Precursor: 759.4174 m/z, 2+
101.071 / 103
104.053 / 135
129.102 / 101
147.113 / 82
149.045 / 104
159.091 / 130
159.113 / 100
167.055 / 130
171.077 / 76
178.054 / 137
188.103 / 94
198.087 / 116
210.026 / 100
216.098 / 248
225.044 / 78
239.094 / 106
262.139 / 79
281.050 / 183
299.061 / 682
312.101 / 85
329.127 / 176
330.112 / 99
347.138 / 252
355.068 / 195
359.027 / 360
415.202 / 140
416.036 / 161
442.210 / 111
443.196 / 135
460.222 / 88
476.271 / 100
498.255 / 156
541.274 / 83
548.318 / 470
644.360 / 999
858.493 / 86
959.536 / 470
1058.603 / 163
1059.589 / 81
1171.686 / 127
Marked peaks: 147.113 y1 +K, 262.139 y2 +D, 476.271 y4 +TL, 644.360 y6 +PA, 858.493 y8 +TI, 959.536 y9 +T, 1058.603 y10 +V, 1171.686 y11 +L, 216.098 b2 +QS, 347.138 b3 +M, 460.222 b4 +L, 129.102 y1-H2O, 198.087 b2-H2O, 329.127 b3-H2O, 330.112 b3-NH3, 442.210 b4-H2O, 443.196 b4-NH3, 541.274 b5-H2O, 101.071 a1, 188.103 a2, 498.255 int PATLD, 104.053 imm. M
Leading candidate: QSMLVTTIPATLDK (near certain)
PTMs: none; Formula: C66H116N16O22S; Calculated monoisotopic mass: 1516.8171 Da; Precursor mass error: +2.1 ppm; Matched intensity: 55%; Cleavages seen: 9 of 13; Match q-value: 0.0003; Measured neutral mass: 1516.820 Da

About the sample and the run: The sample was digested using trypsin. Spectra were acquired on Orbitrap Fusion. These are deconvoluted peaks, so an ion of higher charge, the precursor included, can appear at its 1+ m/z.